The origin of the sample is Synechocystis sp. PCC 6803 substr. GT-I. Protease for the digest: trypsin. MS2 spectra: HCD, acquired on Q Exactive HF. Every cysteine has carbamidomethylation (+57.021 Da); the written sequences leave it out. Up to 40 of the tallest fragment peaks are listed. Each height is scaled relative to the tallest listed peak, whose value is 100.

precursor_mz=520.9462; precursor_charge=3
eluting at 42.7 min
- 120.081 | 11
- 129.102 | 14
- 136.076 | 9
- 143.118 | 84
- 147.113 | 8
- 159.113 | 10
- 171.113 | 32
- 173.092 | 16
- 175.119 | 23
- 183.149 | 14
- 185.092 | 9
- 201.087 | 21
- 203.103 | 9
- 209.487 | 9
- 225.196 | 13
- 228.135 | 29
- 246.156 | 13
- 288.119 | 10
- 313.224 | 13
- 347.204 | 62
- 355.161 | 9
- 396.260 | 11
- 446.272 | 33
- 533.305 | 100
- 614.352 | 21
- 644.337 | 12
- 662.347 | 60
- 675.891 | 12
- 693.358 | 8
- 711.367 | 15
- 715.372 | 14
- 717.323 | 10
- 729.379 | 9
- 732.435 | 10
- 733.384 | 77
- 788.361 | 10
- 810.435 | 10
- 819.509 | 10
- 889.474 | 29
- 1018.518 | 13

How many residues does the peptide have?
A total of 16 residues.

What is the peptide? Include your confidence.
GLGLTTEGVAESVTAR - secure, 99%

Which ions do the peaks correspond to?
175.119 y1, 246.156 y2, 347.204 y3, 446.272 y4, 533.305 y5, 662.347 y6, 733.384 y7, 889.474 y9, 1018.518 y10, 171.113 b2, 228.135 b3, 729.379 b8, 644.337 y6-H2O, 715.372 y7-H2O, 711.367 b8-H2O, 810.435 b9-H2O, 143.118 a2, 173.092 internal TA, 185.092 internal TT-H2O, 201.087 internal AE, 203.103 internal TT, 288.119 internal TEG

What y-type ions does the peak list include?
y1, y2, y3, y4, y5, y6, y7, y9 and y10.

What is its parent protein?
Universal stress protein Sll1654 (sll1654, P72817), residues 129 to 144.